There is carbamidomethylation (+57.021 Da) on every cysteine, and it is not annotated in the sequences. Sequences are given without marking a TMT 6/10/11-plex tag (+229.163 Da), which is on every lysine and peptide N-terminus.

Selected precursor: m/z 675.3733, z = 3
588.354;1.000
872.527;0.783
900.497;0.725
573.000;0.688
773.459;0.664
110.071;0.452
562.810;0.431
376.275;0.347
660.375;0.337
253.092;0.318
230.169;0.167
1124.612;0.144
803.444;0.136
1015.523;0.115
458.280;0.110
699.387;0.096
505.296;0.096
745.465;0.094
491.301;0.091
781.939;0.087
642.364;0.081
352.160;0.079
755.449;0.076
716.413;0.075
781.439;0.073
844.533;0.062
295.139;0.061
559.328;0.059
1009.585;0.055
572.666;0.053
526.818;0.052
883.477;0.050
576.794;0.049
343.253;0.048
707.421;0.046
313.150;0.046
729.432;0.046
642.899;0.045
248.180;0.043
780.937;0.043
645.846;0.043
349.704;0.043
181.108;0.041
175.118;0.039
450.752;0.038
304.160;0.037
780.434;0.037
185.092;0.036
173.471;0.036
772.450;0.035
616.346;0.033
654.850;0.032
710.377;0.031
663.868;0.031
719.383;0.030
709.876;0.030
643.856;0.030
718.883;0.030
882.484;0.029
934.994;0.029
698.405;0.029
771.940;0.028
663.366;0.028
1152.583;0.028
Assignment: LDTTLVHDPSQPDK
Confidence: 99%
Modifications: only the fixed ones
Elemental formula: C83[13C]8H148N20[15N]2O29
Theoretical neutral mass: 2023.0992 Da
Explained intensity: 82%
Cleavages seen: 13 of 13
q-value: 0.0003
Protein: Acetyl-CoA hydrolase (CTHT_0015140, G0S1X1)
Protein's organism: Chaetomium thermophilum
Neutral mass: 2023.098 Da
Residues the ladder does not order: none
Assigned peaks:
588.354;1.000 <y3>
872.527;0.783 <b6>
900.497;0.725 <y6>
573.000;0.688 <none>
773.459;0.664 <b5>
110.071;0.452 <Imm-H>
562.810;0.431 <b8 2+>
376.275;0.347 <y1>
660.375;0.337 <b4>
253.092;0.318 <int(HD)>
230.169;0.167 <whole tag>
1124.612;0.144 <b8>
803.444;0.136 <y5>
1015.523;0.115 <y7>
458.280;0.110 <b2>
699.387;0.096 <y4-NH3>
505.296;0.096 <b7 2+>
745.465;0.094 <a5>
491.301;0.091 <y2>
781.939;0.087 <none>
642.364;0.081 <b4-H2O>
352.160;0.079 <int(VHD)>
755.449;0.076 <b5-H2O>
716.413;0.075 <y4>
781.439;0.073 <none>
844.533;0.062 <a6>
295.139;0.061 <int(PSQ-H2O)>
559.328;0.059 <b3>
1009.585;0.055 <b7>
572.666;0.053 <none>
526.818;0.052 <none>
883.477;0.050 <y6-NH3>
576.794;0.049 <y8 2+>
343.253;0.048 <b1>
707.421;0.046 <none>
313.150;0.046 <int(PSQ)>
729.432;0.046 <none>
642.899;0.045 <none>
248.180;0.043 <none>
780.937;0.043 <none>
645.846;0.043 <b10-H2O 2+>
349.704;0.043 <y4-H2O 2+>
181.108;0.041 <none>
175.118;0.039 <none>
450.752;0.038 <y6 2+>
304.160;0.037 <none>
780.434;0.037 <none>
185.092;0.036 <int(PS)>
173.471;0.036 <none>
772.450;0.035 <none>
616.346;0.033 <none>
654.850;0.032 <b10 2+>
710.377;0.031 <b11-H2O 2+ 13C>
663.868;0.031 <none>
719.383;0.030 <b11 2+ 13C>
709.876;0.030 <b11-H2O 2+>
643.856;0.030 <none>
718.883;0.030 <b11 2+>
882.484;0.029 <y6-H2O>
934.994;0.029 <none>
698.405;0.029 <y4-H2O>
771.940;0.028 <none>
663.366;0.028 <none>
1152.583;0.028 <y8>

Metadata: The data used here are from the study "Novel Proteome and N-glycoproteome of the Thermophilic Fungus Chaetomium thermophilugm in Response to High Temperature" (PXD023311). Sample from Thermochaetoides thermophila. Experimental condition: strain: CGMCC 3.17990; material: mycelium; medium: CCM medium; time: 3 days growth; temperature: 30, 50 and 55 °C mixed in one TMT set; fraction: 11. Proteins were digested with trypsin. Instrument: Q Exactive Plus, HCD.